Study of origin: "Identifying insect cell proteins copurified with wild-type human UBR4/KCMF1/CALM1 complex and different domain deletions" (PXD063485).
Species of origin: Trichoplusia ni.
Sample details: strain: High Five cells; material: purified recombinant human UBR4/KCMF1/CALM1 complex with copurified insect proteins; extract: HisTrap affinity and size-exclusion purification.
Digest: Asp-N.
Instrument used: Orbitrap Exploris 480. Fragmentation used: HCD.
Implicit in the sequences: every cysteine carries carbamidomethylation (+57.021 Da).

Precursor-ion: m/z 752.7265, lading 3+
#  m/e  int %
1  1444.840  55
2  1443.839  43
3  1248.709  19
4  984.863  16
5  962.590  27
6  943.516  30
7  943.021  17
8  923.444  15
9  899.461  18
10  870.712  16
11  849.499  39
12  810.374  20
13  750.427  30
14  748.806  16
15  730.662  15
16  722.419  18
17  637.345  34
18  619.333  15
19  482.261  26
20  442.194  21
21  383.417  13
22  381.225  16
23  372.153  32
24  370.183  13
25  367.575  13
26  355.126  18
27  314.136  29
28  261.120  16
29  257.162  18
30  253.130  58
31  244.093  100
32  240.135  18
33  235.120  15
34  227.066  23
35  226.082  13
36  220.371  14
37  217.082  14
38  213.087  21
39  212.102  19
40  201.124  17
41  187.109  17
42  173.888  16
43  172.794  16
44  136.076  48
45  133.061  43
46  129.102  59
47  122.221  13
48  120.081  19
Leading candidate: DQQPDTQPGDVIIVLQQKPH [90%]
Modifications: none
Chemical formula: C98H158N28O33
Precursor mass error: +1.4 ppm
Intensity explained: 54%
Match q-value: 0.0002
Protein: DnaJ homolog subfamily A member 2-like (LOC113501015, A0A7E5WAV9)
Species: Trichoplusia ni
Residues whose order the peaks leave open: D1-Q2, P4-Q7, P8-I12, P19-H20
Annotation:
| m/z | ion |
|---|---|
| 226.08 | b2-H2O |
| 227.07 | b2-NH3 |
| 235.12 | y2-H2O |
| 244.09 | b2 |
| 253.13 | y2 |
| 314.14 | int PDT |
| 355.13 | b3-NH3 |
| 372.15 | b3 |
| 381.23 | y3 |
| 442.19 | int QPDT |
| 482.26 | int PGDVI |
| 637.35 | y5 |
| 722.42 | y13^2 |
| 750.43 | y6 |
| 849.50 | y7 |
| 943.02 | y17^2 |
| 943.52 | y17^2 isotope |
| 962.59 | y8 |
| 1443.84 | y13 |
| 1444.84 | y13 isotope |